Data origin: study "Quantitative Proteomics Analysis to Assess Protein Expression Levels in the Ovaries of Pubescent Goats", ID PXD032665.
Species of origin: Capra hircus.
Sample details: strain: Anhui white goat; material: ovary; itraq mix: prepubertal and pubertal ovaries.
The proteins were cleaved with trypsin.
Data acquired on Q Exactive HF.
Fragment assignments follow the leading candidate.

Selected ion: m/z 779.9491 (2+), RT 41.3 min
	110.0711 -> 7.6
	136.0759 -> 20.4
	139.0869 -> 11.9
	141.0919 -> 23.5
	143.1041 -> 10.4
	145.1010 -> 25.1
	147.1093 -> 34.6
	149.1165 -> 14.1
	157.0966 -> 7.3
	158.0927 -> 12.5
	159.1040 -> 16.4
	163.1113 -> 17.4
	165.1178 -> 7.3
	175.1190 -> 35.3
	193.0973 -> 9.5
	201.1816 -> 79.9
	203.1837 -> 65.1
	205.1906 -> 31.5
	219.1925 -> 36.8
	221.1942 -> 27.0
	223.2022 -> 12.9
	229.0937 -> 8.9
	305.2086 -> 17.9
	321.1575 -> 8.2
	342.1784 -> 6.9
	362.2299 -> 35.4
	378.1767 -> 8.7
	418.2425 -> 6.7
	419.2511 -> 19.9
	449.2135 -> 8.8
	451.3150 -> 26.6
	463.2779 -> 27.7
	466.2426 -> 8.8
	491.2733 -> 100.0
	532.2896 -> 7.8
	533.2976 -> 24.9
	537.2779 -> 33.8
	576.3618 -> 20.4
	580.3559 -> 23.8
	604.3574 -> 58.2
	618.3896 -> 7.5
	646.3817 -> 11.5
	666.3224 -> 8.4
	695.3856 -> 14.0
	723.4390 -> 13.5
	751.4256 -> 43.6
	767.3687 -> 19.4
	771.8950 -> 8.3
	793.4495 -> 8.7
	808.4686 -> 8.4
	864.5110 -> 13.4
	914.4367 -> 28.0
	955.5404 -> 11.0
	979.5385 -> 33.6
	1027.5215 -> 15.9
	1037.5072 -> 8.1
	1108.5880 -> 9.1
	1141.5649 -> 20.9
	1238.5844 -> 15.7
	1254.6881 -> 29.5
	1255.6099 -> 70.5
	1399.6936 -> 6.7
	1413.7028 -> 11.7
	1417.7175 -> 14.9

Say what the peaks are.
mz,ion
451.3150,y1 +K[iTRAQ8plex]
580.3559,y2 +E
695.3856,y3 +D
808.4686,y4 +L
955.5404,y5 +F
362.2299,b1 +[iTRAQ8plex]-G
491.2733,b2 +E
604.3574,b3 +I
751.4256,b4 +F
864.5110,b5 +L
979.5385,b6 +D
1108.5880,b7 +E
463.2779,a2
576.3618,a3
305.2086,whole tag

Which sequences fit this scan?
[iTRAQ8plex]-GEIFLDEK[iTRAQ8plex]
Confidence in the match: 99%
Alternatives: -
Likely co-fragmented peptide: [iTRAQ8plex]-NNLFTEAAGYR/2 at m/z 780.41, with y1 175.1190, y4 466.2426, b2 533.2976, y5 537.2779, b3 646.3817, y6 666.3224, y7 767.3687, b4 793.4495, y8 914.4367, y9 1027.5215, y10 1141.5649